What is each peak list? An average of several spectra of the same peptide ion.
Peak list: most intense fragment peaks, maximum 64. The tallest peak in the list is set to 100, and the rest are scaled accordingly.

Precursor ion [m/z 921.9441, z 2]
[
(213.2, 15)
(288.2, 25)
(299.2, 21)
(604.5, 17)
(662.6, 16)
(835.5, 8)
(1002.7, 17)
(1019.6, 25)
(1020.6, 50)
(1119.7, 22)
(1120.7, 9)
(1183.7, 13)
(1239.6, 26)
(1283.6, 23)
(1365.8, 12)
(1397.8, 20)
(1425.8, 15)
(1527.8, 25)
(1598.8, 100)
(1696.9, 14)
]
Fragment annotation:
604.5,y5
1020.6,y9
1527.8,y13
1019.6,b8
1239.6,b10
1425.8,b11
1696.9,b14
299.2,b2-17
288.2,a2
1397.8,a11
1002.7,y9-18 or b8-17
Call: WEYSTRPVYGWGDVK (confidence 90%)
Intensity explained: 54%
Bonds covered: 6 of 14
Protein match: Tocopherol cyclase, chloroplastic (SXD1, Q94FY8)

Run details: Sample organism: Zea mays. Fragmentation used: HCD. Fragment masses are of low resolution, good to about 0.5 m/z.